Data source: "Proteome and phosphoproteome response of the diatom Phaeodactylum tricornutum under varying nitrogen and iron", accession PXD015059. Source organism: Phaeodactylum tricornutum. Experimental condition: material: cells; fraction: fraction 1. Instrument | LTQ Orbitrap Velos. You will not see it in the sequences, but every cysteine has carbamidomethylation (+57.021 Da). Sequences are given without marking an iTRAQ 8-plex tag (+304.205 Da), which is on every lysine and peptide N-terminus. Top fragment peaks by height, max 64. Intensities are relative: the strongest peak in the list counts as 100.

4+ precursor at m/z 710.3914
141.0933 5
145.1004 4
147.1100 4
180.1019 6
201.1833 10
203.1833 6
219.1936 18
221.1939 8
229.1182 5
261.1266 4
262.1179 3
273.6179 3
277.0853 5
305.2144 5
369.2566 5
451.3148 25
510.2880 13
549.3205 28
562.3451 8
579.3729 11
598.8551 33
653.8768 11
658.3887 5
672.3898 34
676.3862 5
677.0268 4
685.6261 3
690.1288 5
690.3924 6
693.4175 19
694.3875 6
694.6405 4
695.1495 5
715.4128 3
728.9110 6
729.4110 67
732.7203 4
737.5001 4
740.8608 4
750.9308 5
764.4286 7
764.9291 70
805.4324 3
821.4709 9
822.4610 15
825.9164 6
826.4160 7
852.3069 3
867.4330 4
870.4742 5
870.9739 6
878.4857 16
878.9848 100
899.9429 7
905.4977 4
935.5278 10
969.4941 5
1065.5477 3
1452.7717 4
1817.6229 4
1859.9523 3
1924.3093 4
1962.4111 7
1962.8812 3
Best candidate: KTGSDVFNALDLM(+15.99)ENQK - 0.99
Modifications: oxidation on M13 | Molecular formula: C102[13C]21H204N31[15N]3O39S | Calculated monoisotopic mass: 2837.5361 Da | Precursor mass error: +0.1 ppm | Share of listed intensity explained: 69% | Residues the ladder does not order: T2-D5
Identified fragments:
  229.1182 internal LD
  261.1266 internal LM(+15.99)
  262.1179 internal FN
  277.0853 internal M(+15.99)E
  305.2144 tag ion
  369.2566 b1++
  451.3148 y1
  549.3205 b5++
  562.3451 y2-NH3
  579.3729 y2
  598.8551 b6++
  672.3898 b7++
  676.3862 y3-NH3
  693.4175 y3
  694.3875 prec-CH4SO++++
  694.6405 prec-CH4SO++++ isotope
  729.4110 b8++
  764.9291 b9++
  805.4324 y4-NH3
  821.4709 b10++
  822.4610 y4
  870.4742 b11-NH3++
  870.9739 b11-NH3++ isotope
  878.9848 b11++
  905.4977 y5-CH4SO
  935.5278 b12++
  969.4941 y5
  1065.5477 y6-NH3